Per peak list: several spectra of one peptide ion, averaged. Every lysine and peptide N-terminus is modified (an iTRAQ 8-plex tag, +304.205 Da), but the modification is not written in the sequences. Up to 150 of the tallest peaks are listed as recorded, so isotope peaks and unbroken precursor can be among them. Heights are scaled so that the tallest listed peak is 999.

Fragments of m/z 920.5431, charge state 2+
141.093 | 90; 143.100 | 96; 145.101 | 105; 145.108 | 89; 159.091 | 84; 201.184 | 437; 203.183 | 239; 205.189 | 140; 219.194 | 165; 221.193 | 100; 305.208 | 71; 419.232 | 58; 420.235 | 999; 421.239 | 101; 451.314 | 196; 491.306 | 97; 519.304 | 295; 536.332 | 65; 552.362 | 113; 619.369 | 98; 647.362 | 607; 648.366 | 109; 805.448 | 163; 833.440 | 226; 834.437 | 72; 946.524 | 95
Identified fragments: y1 +K 451.31; y2 +T 552.36; b1 +D 420.24; b2 +V 519.30; b3 +Q 647.36; b4 +W 833.44; b5 +L 946.52; a2 491.31; a3 619.37; a4 805.45; imm. W 159.09; whole tag 305.21; b1 iso1 421.24; b3 iso1 648.37; b4 iso1 834.44
Top candidate: DVQWLQTITK (prob. 0.99)
Modified residues: only the fixed ones
Theoretical neutral mass: 1839.0716 Da
Explained intensity: 68%
Bond coverage: 7 of 9
Protein: Glycolate oxidase 1 (GLO1, Q9LRR9)
Protein positions: 215-224
Order not fixed by the main ion series: Q6-I8

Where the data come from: organism=Arabidopsis thaliana. The peptide ions were fragmented by HCD.